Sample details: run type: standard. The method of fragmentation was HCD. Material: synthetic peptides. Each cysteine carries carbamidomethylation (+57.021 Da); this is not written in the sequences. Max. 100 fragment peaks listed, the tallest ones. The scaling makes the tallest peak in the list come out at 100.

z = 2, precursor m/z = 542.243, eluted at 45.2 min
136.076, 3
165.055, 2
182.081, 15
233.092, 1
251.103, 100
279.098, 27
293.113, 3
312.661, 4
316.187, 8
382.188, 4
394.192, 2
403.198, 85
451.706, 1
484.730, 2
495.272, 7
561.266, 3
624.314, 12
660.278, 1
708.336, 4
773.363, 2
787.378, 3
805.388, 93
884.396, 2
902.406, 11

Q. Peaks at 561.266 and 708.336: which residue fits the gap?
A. Peak-to-peak difference 147.070; matches phenylalanine (F), residue mass 147.068.

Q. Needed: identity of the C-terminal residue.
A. Y, that is, tyrosine.

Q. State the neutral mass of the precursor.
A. Neutral mass: 1082.471 Da; formula: (m/z − 1.00728) × 2.

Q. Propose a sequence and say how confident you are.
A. DYPFHIEY
Match probability: 0.99
Other possibilities: none found

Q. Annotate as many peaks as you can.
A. 182.081 [y1] | 561.266 [y4] | 708.336 [y5] | 805.388 [y6] | 403.198 [y6++] | 484.730 [y7++] | 279.098 [b2] | 660.278 [b5] | 773.363 [b6] | 902.406 [b7] | 451.706 [b7++] | 293.113 [y2-H2O] | 787.378 [y6-H2O] | 394.192 [y6-H2O++] | 884.396 [b7-H2O] | 251.103 [a2] | 382.188 [internal-PFH] | 495.272 [internal-PFHI] | 624.314 [internal-PFHIE] | 136.076 [Imm-Y]

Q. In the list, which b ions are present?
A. b2, b5, b6 and b7.